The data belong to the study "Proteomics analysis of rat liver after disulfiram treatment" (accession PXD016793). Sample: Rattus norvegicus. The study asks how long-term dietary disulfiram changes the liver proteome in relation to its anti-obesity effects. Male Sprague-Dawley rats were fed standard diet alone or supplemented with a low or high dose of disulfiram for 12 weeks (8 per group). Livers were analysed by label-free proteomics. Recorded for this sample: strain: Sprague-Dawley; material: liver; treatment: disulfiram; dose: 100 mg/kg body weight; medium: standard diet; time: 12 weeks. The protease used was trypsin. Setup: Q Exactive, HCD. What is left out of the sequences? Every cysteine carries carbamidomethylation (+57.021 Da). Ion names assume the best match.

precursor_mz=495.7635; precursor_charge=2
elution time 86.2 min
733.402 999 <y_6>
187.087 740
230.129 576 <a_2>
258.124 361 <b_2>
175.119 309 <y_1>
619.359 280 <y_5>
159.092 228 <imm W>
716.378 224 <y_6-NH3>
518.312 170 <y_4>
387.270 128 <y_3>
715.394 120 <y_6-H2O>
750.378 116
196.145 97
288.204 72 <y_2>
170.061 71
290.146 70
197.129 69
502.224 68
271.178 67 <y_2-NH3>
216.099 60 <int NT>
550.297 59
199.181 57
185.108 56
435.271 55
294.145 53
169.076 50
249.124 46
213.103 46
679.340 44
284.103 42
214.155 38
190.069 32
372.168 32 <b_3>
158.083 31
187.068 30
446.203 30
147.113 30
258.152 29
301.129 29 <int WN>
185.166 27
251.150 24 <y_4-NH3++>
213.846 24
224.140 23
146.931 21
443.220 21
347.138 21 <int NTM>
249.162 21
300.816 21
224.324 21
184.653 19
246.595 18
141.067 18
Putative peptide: AWNTMVLR 99%
Mods: none
Elemental formula: C44H71N13O11S
Calculated monoisotopic mass: 989.5117 Da
Precursor error: +0.8 ppm
Matched intensity: 63%
Bond coverage: 6 of 7
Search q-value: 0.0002
Source protein: Glycogen phosphorylase, liver form (Pygl, P09811)
Protein positions: 797-804